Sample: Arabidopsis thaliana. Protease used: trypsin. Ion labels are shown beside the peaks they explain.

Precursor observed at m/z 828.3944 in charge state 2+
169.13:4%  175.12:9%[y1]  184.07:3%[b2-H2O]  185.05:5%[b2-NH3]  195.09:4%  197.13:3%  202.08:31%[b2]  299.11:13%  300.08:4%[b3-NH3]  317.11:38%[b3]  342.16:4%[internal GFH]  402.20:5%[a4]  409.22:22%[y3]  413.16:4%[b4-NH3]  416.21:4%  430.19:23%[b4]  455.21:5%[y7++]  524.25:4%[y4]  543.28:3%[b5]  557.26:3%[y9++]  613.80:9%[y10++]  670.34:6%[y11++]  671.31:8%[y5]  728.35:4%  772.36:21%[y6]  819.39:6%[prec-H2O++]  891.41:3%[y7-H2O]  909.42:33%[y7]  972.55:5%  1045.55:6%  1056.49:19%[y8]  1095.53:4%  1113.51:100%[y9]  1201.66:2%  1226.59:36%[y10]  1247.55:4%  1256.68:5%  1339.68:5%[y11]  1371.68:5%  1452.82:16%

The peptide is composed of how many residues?
Residue count: 14.

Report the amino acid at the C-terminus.
Arginine (R).

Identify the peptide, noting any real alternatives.
NSDLIGFHTFDYAR
Match confidence: high